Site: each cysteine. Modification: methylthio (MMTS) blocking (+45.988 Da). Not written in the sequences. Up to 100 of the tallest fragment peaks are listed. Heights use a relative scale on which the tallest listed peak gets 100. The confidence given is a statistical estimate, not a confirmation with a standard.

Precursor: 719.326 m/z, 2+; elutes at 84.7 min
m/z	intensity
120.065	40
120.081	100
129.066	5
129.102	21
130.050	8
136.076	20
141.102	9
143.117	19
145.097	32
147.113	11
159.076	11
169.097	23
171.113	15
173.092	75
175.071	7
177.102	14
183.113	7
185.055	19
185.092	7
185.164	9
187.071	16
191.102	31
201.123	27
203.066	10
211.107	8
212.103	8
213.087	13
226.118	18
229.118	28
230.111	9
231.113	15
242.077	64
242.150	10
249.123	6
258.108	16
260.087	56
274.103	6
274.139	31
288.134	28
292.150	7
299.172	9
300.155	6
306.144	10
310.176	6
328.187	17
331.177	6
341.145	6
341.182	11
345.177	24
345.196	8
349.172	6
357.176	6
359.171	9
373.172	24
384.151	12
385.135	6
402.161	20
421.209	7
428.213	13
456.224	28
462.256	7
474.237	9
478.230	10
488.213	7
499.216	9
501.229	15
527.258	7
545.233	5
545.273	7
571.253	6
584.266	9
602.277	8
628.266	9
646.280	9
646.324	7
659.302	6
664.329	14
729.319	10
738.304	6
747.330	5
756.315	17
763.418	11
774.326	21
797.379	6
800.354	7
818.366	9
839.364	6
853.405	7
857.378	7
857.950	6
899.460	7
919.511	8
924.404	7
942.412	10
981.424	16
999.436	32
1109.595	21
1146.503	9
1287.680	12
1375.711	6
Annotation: 120.081 F immonium; 173.092 y2-H2O; 242.077 b3-H2O; 260.087 b3; 120.065 y1; 999.436 b11; 274.139 y3-H2O; 191.102 y2; 288.134 internal GFT-H2O; 373.172 b4; 345.177 a4; 169.097 internal PA; 774.326 b8; 402.161 internal QTGD; 185.055 b2-H2O; 143.117 internal GL-CO; 226.118 internal PAG; 756.315 b8-H2O; 981.424 b11-H2O; 231.113 internal FT-H2O; 501.229 b5; 171.113 internal GL; 664.329 y7; 213.087 internal DP; 159.076 internal TG; 942.412 b10; 203.066 b2; 478.230 y5-H2O; 306.144 internal GFT; 242.150 internal LQ; 141.102 internal PA-CO; 584.266 b6-H2O; 299.172 internal GLQ; 474.237 internal PAGFT; 818.366 y9-H2O; 1146.503 b12; 230.111 internal QT; 212.103 internal QT-H2O; 602.277 b6; 924.404 b10-H2O; 646.324 y7-H2O; 175.071 a2; 421.209 y4-H2O; 185.092 internal DP-CO; 545.273 internal PAGFTA; 292.150 y3; 341.145 internal GDPA; 249.123 internal FT; 659.302 b7; 274.103 internal TGD; 129.066 internal AG
Candidate: DSGLQTGDPAGFTAT (confidence 99%)
PTMs: none
Elemental formula: C60H92N16O25
Calculated monoisotopic mass: 1436.6420 Da
Share of listed intensity explained: 64%
Backbone bonds with an ion: 12 of 14
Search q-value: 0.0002
Residues the ladder does not order: D1-S2, P9-A10

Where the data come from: The specimen is from Marchantia polymorpha. Proteins were proteolysed with trypsin. The fragmentation method was HCD, and the measurements were made on Orbitrap Exploris 480.